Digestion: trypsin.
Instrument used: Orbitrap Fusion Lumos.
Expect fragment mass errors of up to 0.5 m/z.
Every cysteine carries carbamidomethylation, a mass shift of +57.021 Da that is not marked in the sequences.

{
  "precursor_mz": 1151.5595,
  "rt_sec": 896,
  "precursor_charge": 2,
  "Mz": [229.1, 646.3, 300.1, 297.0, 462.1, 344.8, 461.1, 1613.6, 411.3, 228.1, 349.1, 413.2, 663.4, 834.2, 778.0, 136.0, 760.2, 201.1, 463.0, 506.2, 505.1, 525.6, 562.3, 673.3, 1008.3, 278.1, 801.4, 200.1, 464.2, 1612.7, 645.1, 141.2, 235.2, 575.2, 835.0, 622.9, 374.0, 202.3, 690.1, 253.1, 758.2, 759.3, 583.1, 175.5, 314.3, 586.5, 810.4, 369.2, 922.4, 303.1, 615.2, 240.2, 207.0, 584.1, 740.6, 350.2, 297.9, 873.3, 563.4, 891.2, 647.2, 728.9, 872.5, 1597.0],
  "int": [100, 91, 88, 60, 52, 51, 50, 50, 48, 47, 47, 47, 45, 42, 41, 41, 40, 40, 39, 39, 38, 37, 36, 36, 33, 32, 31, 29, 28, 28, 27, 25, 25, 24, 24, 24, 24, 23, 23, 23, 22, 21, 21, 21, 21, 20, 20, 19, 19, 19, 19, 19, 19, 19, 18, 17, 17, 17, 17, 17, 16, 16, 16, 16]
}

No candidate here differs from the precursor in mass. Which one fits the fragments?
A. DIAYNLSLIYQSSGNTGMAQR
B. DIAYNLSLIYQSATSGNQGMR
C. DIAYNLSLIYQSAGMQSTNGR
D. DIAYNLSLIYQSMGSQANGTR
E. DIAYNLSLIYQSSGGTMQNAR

Result: A, DIAYNLSLIYQSSGNTGMAQR.

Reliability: 0.99
Ions assigned: 136.0 imm(Y), 201.1 a2, 229.1 b2, 300.1 b3, 303.1 y2, 374.0 y3, 505.1 y4, 562.3 y5, 563.4 y5 iso1, 645.1 y6-18, 663.4 y6, 673.3 b6-17, 690.1 b6, 760.2 b7-17 or y7-17, 834.2 y8, 835.0 y8 iso1, 872.5 b8-18, 873.3 b8-17, 1008.3 y10, 1612.7 y15